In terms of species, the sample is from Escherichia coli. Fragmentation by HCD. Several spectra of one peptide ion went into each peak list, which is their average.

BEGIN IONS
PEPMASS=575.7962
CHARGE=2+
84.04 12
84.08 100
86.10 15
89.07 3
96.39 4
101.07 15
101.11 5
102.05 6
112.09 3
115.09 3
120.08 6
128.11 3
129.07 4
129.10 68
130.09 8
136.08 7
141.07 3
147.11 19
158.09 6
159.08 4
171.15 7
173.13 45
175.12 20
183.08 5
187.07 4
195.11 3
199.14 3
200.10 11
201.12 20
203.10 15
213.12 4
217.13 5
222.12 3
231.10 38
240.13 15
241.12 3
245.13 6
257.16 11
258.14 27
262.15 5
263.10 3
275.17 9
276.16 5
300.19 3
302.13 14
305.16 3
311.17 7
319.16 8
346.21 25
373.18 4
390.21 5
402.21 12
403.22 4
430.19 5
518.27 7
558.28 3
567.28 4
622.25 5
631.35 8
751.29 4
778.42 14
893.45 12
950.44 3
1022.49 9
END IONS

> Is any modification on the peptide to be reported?
No, nothing to report.

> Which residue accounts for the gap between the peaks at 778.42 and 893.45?
The spacing comes out at 115.03. That corresponds to aspartate (D), residue mass 115.03.

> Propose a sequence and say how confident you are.
KEDFLQQSR [0.99]

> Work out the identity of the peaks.
Imm-E-H2O = 84.04, Imm-K-NH3 = 84.08, Imm-L/I = 86.10, Imm-Q = 101.07, a1 = 101.11, Imm-E = 102.05, Imm-R-NH3 = 112.09, Imm-F = 120.08, y1-NH3 = 158.09, y1 = 175.12, b2-H2O = 240.13, b2-NH3 = 241.12, y2-NH3 = 245.13, b2 = 258.14, y2 = 262.15, y3 = 390.21, y4 = 518.27, precursor-NH3^2 = 567.28, y5 = 631.35, y6 = 778.42, y7 = 893.45, y8 = 1022.49

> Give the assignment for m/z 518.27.
That peak, m/z 518.27, is y4: the last 4 residues (QQSR), charge 1+.

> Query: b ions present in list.
b2.

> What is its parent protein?
Formate hydrogenlyase subunit 6 (hycF, P16432), residues 103 to 111.

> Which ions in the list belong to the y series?
y1, y2, y3, y4, y5, y6, y7 and y8.